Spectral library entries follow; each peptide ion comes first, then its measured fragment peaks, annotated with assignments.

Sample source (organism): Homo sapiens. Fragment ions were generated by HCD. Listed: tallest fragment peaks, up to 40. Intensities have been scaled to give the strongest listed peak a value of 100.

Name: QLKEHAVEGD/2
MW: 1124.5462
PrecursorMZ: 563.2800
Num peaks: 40
134.045 46 y1
171.112 9 internal AV
191.066 21 y2
196.144 9
197.128 12
201.123 8 internal VE-CO
214.155 15 a2
224.139 9 b2-H2O
229.118 16 internal VE
284.088 8
302.098 30 y3-H2O
310.163 9 b5-NH3^2
320.107 16 y3
345.189 18 b6-H2O^2
345.681 19 b6-NH3^2
380.725 16
381.221 24
389.733 9
394.723 34 b7-H2O^2
395.218 21 b7-NH3^2
419.174 8 y4
459.244 41 b8-H2O^2
459.738 31 b8-NH3^2
466.239 8 internal KEHA
487.753 14 b9-H2O^2
488.248 14 b9-NH3^2
496.762 8 b9^2
545.265 8
545.766 15
554.275 100 p-H2O^2
554.767 76 p-NH3^2
565.310 9
619.321 19 b5-NH3
689.373 10 b6-H2O
690.356 33 b6-NH3
761.430 8
788.437 23 b7-H2O
789.425 42 b7-NH3
806.448 14 b7
884.412 23 y8
Match probability: 0.99

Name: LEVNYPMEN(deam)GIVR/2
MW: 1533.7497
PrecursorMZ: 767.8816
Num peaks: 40
120.081 3
136.076 10 imm Y
173.128 3
175.119 8 y1
185.126 3
199.181 3
214.119 17 internal VN
215.139 18 a2
243.134 42 b2
250.118 6 internal NY-CO
278.114 5 internal NY
342.202 8 b3
343.163 6 internal EVN
358.142 3 internal PME
361.175 4
375.167 5 internal NYP
377.183 7 internal VNY
391.196 4
411.222 4
439.221 3 b4-NH3
444.293 22 y4
456.247 7 b4
458.730 12 y8^2
478.231 3
520.240 5
540.264 7 y9^2
559.321 11 y5
574.290 5
591.316 4 a5
619.309 8 b5
654.291 7
688.365 5 y6
819.406 5 y7
859.387 6
898.453 3 y8-H2O
916.456 100 y8
1047.572 9
1079.517 16 y9
1193.563 13 y10
1292.626 7 y11
Match probability: 0.99

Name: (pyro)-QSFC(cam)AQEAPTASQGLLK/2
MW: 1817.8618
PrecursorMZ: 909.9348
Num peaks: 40
110.071 14
120.081 40 imm F
129.102 31 y1-H2O
130.086 10 y1-NH3
133.043 38 imm C(cam)
136.075 11
147.113 26 y1
165.102 11
175.118 11
200.102 12 internal AQ
215.138 11
217.096 13
258.108 25 internal QE
260.196 15 y2
262.117 14
300.133 10
328.128 9 b3-H2O
329.145 26 internal AQE
330.165 17
331.199 17
345.154 12
346.138 25 b3
360.131 13 internal C(cam)AQ
363.165 34
415.159 60
430.300 15 y4
431.213 11
478.173 16 a4
486.195 45
506.169 29 b4
577.210 18 b5
645.396 18 y6
692.322 10
805.406 26
834.306 23 b7
914.528 100 y9
985.562 44 y10
1114.607 20 y11
1115.610 25 y11 isotope
1225.630 12 y12-NH3
Match probability: 0.99

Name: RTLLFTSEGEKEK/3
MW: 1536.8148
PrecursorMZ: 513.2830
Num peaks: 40
120.082 60 imm F
129.103 17 y1-H2O
147.114 4 y1
189.089 7 internal TS
217.084 5 internal SE
240.135 6
258.146 5 y2-H2O
276.158 5 y2
295.663 6 y5^2
343.723 5
351.178 7 y6-H2O^2
357.722 5 b6-H2O^2
366.728 6 b6^2
371.243 26 b3
387.240 5
392.233 7
403.701 13 y7^2
404.254 11 y3
444.212 7 internal EGEK
454.226 11 y8^2
456.332 15 a4
484.328 100 b4
501.276 10
507.279 17 p-H2O^3
590.319 44 y5
603.402 19 a5
631.398 71 b5
660.289 7
688.422 6
696.870 4
701.352 9 y6-H2O
704.454 5 a6
714.436 12 b6-H2O
719.363 26 y6
732.445 15 b6
801.468 9 b7-H2O
806.395 57 y7
819.481 9 b7
907.444 27 y8
1054.501 5
Match probability: 0.99